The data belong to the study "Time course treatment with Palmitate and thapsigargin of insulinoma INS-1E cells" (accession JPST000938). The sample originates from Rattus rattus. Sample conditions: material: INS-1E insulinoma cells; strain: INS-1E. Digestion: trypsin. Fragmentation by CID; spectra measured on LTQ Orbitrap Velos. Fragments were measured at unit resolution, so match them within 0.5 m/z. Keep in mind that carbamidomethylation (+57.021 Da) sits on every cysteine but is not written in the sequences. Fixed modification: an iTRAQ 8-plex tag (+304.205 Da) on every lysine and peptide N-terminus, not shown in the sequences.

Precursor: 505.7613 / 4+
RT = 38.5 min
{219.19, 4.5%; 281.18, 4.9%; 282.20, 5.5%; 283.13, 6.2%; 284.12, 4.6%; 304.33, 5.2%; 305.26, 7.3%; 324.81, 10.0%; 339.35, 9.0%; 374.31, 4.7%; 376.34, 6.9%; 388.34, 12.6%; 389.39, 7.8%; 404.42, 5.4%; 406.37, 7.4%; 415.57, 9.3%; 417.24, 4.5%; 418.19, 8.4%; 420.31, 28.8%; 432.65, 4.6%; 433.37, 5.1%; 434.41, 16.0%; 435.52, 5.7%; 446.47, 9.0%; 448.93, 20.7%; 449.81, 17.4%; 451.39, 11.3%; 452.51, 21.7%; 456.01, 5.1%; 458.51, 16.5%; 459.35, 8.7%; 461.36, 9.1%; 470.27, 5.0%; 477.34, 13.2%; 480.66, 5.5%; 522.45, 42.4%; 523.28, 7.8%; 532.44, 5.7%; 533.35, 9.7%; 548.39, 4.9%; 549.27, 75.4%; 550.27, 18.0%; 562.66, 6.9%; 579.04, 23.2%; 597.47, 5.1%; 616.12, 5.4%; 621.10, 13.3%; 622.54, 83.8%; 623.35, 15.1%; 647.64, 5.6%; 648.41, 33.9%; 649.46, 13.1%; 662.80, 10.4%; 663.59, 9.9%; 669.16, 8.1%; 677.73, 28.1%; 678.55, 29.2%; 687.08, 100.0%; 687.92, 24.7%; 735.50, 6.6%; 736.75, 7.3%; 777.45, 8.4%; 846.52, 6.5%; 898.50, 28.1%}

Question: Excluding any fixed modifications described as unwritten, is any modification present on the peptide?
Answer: Yes, report oxidation on M7.

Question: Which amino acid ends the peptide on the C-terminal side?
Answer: R, that is, arginine.

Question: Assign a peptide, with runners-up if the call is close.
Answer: DEVESLM(+15.99)CEKR (99%)

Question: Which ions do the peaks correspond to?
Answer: 304.33 (y2(2+)); 448.93 (y4(2+)); 522.45 (y5(2+)); 579.04 (y6(2+)); 622.54 (y7(2+)); 415.57 (y7(3+)); 687.08 (y8(2+)); 458.51 (y8(3+)); 420.31 (b1); 549.27 (b2); 648.41 (b3); 777.45 (b4); 550.27 (b2 isotope); 649.46 (b3 isotope)